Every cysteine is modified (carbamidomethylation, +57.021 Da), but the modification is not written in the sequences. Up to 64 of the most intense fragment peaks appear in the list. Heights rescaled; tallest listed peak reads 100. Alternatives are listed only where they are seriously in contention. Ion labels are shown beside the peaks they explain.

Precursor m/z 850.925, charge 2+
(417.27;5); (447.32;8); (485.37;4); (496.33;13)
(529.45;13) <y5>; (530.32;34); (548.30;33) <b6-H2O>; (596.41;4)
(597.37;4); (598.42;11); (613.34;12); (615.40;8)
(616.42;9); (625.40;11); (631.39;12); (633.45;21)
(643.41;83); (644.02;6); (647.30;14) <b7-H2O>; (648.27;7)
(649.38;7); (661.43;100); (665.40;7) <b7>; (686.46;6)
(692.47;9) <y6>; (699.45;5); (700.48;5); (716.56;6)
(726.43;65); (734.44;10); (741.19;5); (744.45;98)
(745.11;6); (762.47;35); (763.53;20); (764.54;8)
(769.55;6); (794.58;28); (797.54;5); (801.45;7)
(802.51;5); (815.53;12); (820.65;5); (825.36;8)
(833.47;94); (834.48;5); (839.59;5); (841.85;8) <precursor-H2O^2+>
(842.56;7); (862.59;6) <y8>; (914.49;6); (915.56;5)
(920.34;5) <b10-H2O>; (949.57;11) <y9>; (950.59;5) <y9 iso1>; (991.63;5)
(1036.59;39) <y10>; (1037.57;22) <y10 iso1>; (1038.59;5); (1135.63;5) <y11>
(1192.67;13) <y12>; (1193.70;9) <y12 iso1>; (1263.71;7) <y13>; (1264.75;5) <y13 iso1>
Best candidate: GYGCAGVSSVAYGLIAR, almost certain
Mods: only the fixed ones | Formula: C74H117N21O23S | Matched intensity: 20% | Backbone bonds with an ion: 8 of 16 | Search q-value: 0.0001 | Precursor neutral mass: 1699.835 Da

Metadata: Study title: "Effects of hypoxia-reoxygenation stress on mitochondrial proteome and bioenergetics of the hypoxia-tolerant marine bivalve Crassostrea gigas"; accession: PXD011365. The sample material stems from Magallana gigas. Conditions of this sample: material: gill mitochondria; extract: phosphoprotein-enriched mitochondrial proteins. Proteins were proteolysed with trypsin. Low-resolution MS/MS; allow 0.5 m/z on fragment masses.